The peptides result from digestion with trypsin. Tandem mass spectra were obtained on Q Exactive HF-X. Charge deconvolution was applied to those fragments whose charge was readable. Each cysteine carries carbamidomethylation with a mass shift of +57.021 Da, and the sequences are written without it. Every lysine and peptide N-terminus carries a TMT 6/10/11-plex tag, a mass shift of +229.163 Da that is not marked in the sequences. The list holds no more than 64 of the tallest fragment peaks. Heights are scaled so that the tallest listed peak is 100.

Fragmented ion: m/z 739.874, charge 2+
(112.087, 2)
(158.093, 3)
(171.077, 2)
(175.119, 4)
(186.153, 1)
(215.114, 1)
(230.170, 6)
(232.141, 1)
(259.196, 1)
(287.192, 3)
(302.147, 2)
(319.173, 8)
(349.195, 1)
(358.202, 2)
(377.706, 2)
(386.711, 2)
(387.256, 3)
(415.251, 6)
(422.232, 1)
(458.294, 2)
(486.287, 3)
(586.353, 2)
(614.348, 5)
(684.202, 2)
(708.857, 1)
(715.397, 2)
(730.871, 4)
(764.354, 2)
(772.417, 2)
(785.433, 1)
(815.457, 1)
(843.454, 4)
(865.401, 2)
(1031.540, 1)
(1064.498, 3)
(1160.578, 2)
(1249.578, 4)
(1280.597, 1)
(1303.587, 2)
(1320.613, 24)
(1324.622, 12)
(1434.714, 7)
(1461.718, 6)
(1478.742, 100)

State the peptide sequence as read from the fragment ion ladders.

Given a precursor m/z of 739.874 and a charge of 2+, the neutral mass equals 1477.733 Da.

y series from the C-terminal end, starting value H2O + H+ (19.018):
y1 175.119: +156.101 = R
y2 232.141: +57.022 = G
y3 319.173: +87.032 = S
y(n) 764.354: +445.181 = a stretch of undetermined residues
y(n) 865.401: +101.047 = T
y(n) 1064.498: +199.097 = a gap that fits A + Q (order open)
Between the last y ion and the whole peptide (MH+): 414.24 = a gap that fits A + N, or G + Q, after taking off the terminal +229.16 (order open)

From the N-terminus, the b series, with one proton (1.007) as its origin:
b1 287.192: +286.185 = G with the terminal +229.16
b2 415.251: +128.059 = Q
b3 486.287: +71.036 = A
b4 614.348: +128.061 = Q
b5 715.397: +101.049 = T
b6 772.417: +57.020 = G
b7 843.454: +71.037 = A
b9 1031.540: +188.086 = a gap that fits S + T (order open)
b10 1160.578: +129.038 = E
The gap from the last b ion to the whole peptide (MH+, less water) is 300.15, which corresponds to a stretch of undetermined residues

Sequence with mass gaps: GQAQTGA[188.086 Da]ESGR.

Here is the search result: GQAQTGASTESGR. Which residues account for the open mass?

188.086 Da is ST, whose residues add up to 188.080.
Its calculated mass is 1477.732 Da, and the precursor gives 1477.733.

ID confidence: confident, 99%
Marked peaks: [(112.09, "imm. R-NH3"), (158.09, "y1-NH3"), (175.12, "y1"), (215.11, "y2-NH3"), (230.17, "whole tag"), (232.14, "y2"), (259.20, "a1"), (287.19, "b1"), (302.15, "y3-NH3"), (319.17, "y3"), (387.26, "a2"), (415.25, "b2"), (458.29, "a3"), (486.29, "b3"), (586.35, "a4"), (614.35, "b4"), (715.40, "b5"), (730.87, "prec-H2O 2+"), (764.35, "y8"), (772.42, "b6"), (815.46, "a7"), (843.45, "b7"), (865.40, "y9"), (1031.54, "b9"), (1064.50, "y11"), (1160.58, "b10"), (1478.74, "prec")]